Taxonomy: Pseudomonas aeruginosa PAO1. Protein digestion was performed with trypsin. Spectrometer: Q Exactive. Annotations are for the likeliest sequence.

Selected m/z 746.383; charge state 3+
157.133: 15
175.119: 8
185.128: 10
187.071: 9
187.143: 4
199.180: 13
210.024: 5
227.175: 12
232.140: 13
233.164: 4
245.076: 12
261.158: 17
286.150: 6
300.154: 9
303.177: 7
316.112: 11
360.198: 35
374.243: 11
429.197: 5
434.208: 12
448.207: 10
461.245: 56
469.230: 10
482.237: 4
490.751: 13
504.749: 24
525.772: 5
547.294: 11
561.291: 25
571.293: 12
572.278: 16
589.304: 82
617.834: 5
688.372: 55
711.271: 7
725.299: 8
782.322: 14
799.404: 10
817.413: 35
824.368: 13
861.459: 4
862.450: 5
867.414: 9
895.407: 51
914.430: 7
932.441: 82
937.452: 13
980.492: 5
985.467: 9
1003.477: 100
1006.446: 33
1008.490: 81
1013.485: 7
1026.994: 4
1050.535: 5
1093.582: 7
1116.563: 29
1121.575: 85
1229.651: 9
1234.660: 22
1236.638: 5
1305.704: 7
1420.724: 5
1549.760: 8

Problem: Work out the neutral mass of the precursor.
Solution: Evaluating 3 × (m/z − 1.00728) gives 2236.127 Da.

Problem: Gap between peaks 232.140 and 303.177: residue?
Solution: A residue mass of 71.037, that of alanine (A), matches the observed gap of 71.037.

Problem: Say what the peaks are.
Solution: 157.133 = a(2) | 175.119 = y(1) | 185.128 = b(2) | 187.071 = int AD | 199.180 = int IL-CO | 227.175 = int IL | 232.140 = y(2) | 245.076 = int DE | 286.150 = y(3)-NH3 | 300.154 = int IAD | 303.177 = y(3) | 316.112 = int ADE | 360.198 = y(4) | 429.197 = int IADE | 448.207 = b(8)^2 | 461.245 = y(5) | 504.749 = b(9)^2 | 561.291 = b(10)^2 | 571.293 = y(6)-H2O | 572.278 = y(6)-NH3 | 589.304 = y(6) | 617.834 = b(11)^2 | 688.372 = y(7) | 725.299 = b(6) | 782.322 = b(7) | 799.404 = y(8)-H2O | 817.413 = y(8) | 867.414 = a(8) | 895.407 = b(8) | 914.430 = y(9)-H2O | 932.441 = y(9) | 980.492 = a(9) | 985.467 = y(10)-H2O | 1003.477 = y(10) | 1008.490 = b(9) | 1093.582 = a(10) | 1116.563 = y(11) | 1121.575 = b(10) | 1229.651 = y(12) | 1234.660 = b(11) | 1305.704 = b(12) | 1420.724 = b(13) | 1549.760 = b(14)

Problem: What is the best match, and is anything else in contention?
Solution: ALC[+57.0215]DQHGILLIADEVQTGAGR (99%)